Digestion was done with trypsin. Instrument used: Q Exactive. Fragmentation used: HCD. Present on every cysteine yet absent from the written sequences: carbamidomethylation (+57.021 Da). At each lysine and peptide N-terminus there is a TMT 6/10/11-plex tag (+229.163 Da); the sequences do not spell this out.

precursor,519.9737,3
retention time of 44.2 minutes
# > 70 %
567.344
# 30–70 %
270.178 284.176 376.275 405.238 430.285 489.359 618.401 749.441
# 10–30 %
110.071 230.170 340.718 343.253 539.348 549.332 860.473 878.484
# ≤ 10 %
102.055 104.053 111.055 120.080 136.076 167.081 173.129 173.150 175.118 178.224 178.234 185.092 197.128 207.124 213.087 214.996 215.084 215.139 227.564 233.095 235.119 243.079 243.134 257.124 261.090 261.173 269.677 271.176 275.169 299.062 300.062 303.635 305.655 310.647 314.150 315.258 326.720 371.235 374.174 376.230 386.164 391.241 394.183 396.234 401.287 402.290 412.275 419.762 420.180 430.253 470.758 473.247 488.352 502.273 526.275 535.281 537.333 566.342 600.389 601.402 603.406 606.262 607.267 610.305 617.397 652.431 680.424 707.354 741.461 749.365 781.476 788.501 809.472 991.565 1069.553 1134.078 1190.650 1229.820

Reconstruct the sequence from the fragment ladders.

For the precursor at m/z 519.9737 in charge state 3+, the neutral mass is 1556.899 Da.

y ladder (C-terminus first), start = water + proton (19.018):
y1 376.275: +357.257 = K(+229.16)
y2 489.359: +113.084 = L/I
y3 618.401: +129.042 = E
y4 749.441: +131.040 = M
y5 878.484: +129.043 = E
y6 991.565: +113.081 = L/I
From the end of the y ladder to the whole peptide (MH+): 566.34 = a stretch that the mass alone does not identify

b ladder (N-terminus first), start = proton (1.007):
b1 343.253: +342.246 = L/I with the terminal +229.16
b2 430.285: +87.032 = S
b3 567.344: +137.059 = H
b4 680.424: +113.080 = L/I
b5 809.472: +129.048 = E
b7 1069.553: +260.081 = maybe E + M; order not shown
Taking water and the last b ion from MH+ leaves 470.34 = maybe K(+229.16) + L/I; order not shown

The peptide assignment is ISHLEMELK, for which the calculated mass is 1556.900 Da. The ladders do not distinguish L from I.

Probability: 99%
Marked peaks:
ion	m/z
E immonium	102.06
M immonium	104.05
H immonium	110.07
int. LE-CO	215.14
intact tag	230.17
int. EM-CO	233.10
int. EM-H2O	243.08
int. LE	243.13
int. EM	261.09
b3-H2O(2+)	275.17
b3(2+)	284.18
a1	315.26
b4(2+)	340.72
b1	343.25
int. LEM	374.17
y1	376.28
b5-H2O(2+)	396.23
a2	402.29
b5(2+)	405.24
b2-H2O	412.28
b2	430.29
b6(2+)	470.76
y2	489.36
b7-H2O(2+)	526.28
b7(2+)	535.28
a3	539.35
b3-H2O	549.33
b3	567.34
y3-H2O	600.39
y3	618.40
a4	652.43
b4	680.42
y4	749.44
a5	781.48
b5	809.47
y5-H2O	860.47
y5	878.48
y6	991.57
b7	1069.55